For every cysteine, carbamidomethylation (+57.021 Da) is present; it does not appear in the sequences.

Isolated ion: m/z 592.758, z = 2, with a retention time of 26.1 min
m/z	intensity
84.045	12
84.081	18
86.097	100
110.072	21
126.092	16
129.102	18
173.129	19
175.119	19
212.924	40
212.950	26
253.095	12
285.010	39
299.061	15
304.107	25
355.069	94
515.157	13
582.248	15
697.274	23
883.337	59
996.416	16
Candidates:
* TSIGEDYDER: 99%
Calculated mass: 1183.4993 Da | Matched intensity: 41% | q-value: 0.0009 | Measured neutral mass: 1183.501 Da | Peptide ends: one end was not made by the enzyme | Order not fixed by the main ion series: T1-S2, G4-E5, Y7-E9
Annotated peaks:
| m/z | ion |
|---|---|
| 86.097 | imm. L/I |
| 883.337 | y7 |
| 697.274 | y5 |
| 175.119 | y1 |
| 996.416 | y8 |
| 582.248 | y4 |
| 84.045 | imm. E-18 |

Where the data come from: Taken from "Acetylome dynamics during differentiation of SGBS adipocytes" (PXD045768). Material from Homo sapiens was analysed. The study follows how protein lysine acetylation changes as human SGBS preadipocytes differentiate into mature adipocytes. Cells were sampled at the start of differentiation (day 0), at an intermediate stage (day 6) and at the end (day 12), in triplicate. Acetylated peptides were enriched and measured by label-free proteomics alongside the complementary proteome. Experimental condition: strain: SGBS; material: differentiating adipocytes (cells); treatment: adipogenic differentiation; extract: acetyl-lysine immunoaffinity enriched peptides. Proteins were cut into peptides with trypsin. The measurements were made on Q Exactive HF.